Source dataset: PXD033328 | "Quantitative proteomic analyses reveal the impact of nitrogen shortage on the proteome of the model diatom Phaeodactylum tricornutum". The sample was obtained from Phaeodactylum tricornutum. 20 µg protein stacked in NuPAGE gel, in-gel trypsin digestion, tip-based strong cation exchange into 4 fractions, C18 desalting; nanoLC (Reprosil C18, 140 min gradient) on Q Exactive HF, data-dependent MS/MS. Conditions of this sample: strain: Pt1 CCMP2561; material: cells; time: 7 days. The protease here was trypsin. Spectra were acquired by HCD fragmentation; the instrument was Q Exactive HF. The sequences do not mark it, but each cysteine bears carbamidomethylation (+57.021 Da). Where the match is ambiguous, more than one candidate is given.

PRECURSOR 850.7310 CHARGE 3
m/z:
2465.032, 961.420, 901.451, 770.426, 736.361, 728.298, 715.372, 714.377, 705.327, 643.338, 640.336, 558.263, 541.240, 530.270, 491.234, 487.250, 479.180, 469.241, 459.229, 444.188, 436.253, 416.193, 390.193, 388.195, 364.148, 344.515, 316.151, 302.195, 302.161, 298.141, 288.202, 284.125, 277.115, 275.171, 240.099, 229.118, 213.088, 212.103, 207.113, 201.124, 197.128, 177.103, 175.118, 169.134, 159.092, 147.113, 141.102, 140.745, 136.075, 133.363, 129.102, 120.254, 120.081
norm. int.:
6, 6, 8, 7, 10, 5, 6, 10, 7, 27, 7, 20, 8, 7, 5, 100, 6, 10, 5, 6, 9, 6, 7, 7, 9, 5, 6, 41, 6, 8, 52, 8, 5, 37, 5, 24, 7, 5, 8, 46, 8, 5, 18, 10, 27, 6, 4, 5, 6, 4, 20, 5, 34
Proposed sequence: DISFESLSGM(ox)NPVEQWAGVPDAGK (confidence 0.90)
Formula: C111H168N28O39S
Monoisotopic mass: 2549.1744 Da
Error: -1.3 ppm
Intensity explained: 58%
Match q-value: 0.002
Measured neutral mass: 2549.171 Da
Fragment matches: 487.250 [y5]; 201.124 [a2]; 275.171 [y3]; 120.081 [imm F]; 643.338 [y7]; 159.092 [imm W]; 229.118 [b2]; 129.102 [y1-H2O]; 714.377 [y8]; 169.134 [internal-PV-CO]; 469.241 [y5-H2O]; 364.148 [internal-SFE]; 284.125 [internal-PDA]; 197.128 [internal-PV]; 298.141 [b3-H2O]; 213.088 [internal-PD]; 390.193 [y4]; 316.151 [b3]; 147.113 [y1]; 444.188 [internal-EQW]; 212.103 [internal-NP]